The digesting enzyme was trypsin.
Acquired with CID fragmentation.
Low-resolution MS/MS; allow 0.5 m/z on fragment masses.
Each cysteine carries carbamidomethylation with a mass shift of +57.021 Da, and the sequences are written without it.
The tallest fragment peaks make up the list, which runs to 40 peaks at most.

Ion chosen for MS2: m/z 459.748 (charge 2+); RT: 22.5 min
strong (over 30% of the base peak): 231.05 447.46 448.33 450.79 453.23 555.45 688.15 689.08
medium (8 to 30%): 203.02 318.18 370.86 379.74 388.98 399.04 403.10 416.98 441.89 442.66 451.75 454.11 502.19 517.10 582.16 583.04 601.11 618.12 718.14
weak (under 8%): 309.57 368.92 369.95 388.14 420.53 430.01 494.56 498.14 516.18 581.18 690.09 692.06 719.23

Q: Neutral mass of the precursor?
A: With 1.00728 as the proton mass, (m/z − 1.00728) × 2 = 917.481 Da.

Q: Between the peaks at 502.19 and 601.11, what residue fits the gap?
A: The observed gap, 98.92, agrees with the residue mass of valine (V), 99.07.

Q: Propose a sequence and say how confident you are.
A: TESVVVER, probability 95%

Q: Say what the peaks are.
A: {"203.02": "a2+", "231.05": "b2+", "318.18": "b3+", "399.04": "b4-H2O+", "403.10": "y3+", "416.98": "b4+", "450.79": "prec-H2O++", "498.14": "b5-H2O+", "502.19": "y4+", "516.18": "b5+", "601.11": "y5+", "688.15": "y6+", "689.08": "y6+ isotope"}

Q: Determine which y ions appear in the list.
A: y3, y4, y5 and y6.

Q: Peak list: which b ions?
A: b2, b3, b4 and b5.

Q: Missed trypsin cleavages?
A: No.

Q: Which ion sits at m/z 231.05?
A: At m/z 231.05: b2+, corresponding to the first 2 residues (TE), charge 1+.